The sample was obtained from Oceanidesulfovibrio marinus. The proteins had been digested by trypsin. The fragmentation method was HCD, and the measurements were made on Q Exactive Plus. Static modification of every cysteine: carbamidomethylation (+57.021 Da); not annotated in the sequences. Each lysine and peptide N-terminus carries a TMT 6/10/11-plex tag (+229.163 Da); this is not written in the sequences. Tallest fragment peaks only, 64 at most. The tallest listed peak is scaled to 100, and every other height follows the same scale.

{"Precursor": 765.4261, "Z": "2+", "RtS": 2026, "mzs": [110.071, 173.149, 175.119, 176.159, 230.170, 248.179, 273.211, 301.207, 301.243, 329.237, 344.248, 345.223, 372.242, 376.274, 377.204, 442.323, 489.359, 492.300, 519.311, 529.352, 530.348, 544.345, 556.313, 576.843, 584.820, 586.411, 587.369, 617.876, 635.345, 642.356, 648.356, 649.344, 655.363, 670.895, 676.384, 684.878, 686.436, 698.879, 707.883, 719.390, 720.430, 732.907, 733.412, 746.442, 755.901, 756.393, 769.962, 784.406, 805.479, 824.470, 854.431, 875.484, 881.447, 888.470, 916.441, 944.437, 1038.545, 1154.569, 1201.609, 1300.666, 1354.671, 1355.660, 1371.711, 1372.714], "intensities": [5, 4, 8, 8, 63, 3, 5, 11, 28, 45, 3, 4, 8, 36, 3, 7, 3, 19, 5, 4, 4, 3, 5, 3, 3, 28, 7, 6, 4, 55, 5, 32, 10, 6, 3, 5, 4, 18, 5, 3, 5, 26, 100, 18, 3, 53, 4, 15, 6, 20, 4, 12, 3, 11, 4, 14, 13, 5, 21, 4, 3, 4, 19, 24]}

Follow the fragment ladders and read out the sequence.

Precursor at m/z 765.4261 and 2+, hence neutral mass 1528.838 Da.

y series, read from the C-terminus, starting from water plus a proton (19.018):
y1 376.274: +357.256 = K(+229.16)
y2 489.359: +113.085 = L/I
y3 586.411: +97.052 = P
y4 746.442: +160.031 = C(+57.02)
y5 875.484: +129.042 = E
y6 1038.545: +163.061 = Y
y7 1201.609: +163.064 = Y
Remainder from the last y ion to MH+: 328.24 = V with the terminal +229.16

b ions in order from the N-terminus, measured from a proton (1.007):
b1 329.237: +328.230 = V with the terminal +229.16
b2 492.300: +163.063 = Y
b3 655.363: +163.063 = Y
b4 784.406: +129.043 = E
b5 944.437: +160.031 = C(+57.02)
b7 1154.569: +210.132 = a gap that may be L/I + P (this step gives no order)
Spacing between the final b ion and MH+ minus water: 357.27 = K(+229.16)

The peptide assignment is VYYECPIK, for which the calculated mass is 1528.837 Da. Caveat: nothing in these steps tells L from I.

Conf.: confident
Peak assignments: 376.274 [y1]; 489.359 [y2]; 586.411 [y3]; 746.442 [y4]; 875.484 [y5]; 1038.545 [y6]; 1201.609 [y7]; 329.237 [b1]; 492.300 [b2]; 655.363 [b3]; 784.406 [b4]; 944.437 [b5]; 1154.569 [b7]; 301.243 [a1]; 916.441 [a5]; 230.170 [whole tag]